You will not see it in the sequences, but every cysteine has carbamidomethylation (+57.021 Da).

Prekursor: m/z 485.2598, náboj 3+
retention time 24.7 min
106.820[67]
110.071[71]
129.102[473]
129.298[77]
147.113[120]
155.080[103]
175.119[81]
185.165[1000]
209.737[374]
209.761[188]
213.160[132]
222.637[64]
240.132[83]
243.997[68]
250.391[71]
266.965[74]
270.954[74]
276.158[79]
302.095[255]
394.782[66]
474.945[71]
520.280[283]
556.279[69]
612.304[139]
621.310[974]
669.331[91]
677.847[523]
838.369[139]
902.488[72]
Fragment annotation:
185.165,a2
621.310,y10++
677.847,y11++
129.102,y1-H2O
520.280,y8++
612.304,y10-H2O++
213.160,b2
147.113,y1
276.158,y2
902.488,y7
110.071,H immonium
Best match: VLSDHQEQIKEK 0.99
Mods: none
Matched intensity: 66%
Bonds covered: 6 of 11
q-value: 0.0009
Taxon: Liquorilactobacillus hordei
Neutral mass: 1452.758 Da

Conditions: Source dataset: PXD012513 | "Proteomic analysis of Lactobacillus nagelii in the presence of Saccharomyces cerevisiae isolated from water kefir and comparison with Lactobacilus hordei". Recorded for this sample: organism: Liquorilactobacillus hordei; strain: TMW 1.1822; material: whole culture cells; treatment: none (single culture); time: 10 hour; medium: water kefir medium. The digest was prepared with trypsin. Mass spectrometer: Q Exactive HF. Fragmentation method: HCD.